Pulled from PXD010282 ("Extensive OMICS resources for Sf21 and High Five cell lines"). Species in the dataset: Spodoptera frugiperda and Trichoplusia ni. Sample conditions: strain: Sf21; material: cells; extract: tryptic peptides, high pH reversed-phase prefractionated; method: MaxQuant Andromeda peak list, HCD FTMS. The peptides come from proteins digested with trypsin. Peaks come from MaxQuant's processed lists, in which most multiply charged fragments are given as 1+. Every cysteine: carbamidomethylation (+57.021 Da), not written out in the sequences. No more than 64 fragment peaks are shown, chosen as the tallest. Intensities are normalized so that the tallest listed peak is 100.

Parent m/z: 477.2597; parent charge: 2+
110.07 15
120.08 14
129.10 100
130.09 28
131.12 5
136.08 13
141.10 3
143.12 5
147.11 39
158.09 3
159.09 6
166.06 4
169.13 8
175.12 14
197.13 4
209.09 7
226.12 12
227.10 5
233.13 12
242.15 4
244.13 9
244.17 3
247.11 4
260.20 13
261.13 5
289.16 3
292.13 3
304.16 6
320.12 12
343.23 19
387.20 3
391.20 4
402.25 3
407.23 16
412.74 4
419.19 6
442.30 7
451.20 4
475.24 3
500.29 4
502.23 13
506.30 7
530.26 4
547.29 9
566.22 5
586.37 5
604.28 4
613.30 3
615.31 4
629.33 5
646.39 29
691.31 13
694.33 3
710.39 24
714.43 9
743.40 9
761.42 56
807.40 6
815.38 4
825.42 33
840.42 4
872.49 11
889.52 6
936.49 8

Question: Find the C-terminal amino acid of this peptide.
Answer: Lysine, written K.

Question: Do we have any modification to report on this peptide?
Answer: Yes. To report: deamidation on N2 and oxidation on M6.

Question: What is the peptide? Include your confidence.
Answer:
1. KN(+0.98)GFVM(+15.99)LK - very high

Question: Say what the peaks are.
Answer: 120.08 F immonium | 129.10 y1-H2O | 130.09 y1-NH3 | 147.11 y1 | 226.12 b2-H2O | 227.10 b2-NH3 | 244.13 b2 | 260.20 y2 | 304.16 internal GFV | 320.12 internal N(+0.98)GF | 343.23 y3-CH4SO | 407.23 y3 | 419.19 internal N(+0.98)GFV | 442.30 y4-CH4SO | 451.20 internal GFVM(+15.99) | 506.30 y4 | 530.26 b5-NH3 | 547.29 b5 | 646.39 y6-CH4SO | 710.39 y6 | 761.42 y7-CH4SO | 807.40 b7 | 825.42 y7

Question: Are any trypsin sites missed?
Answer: 1, namely after K1.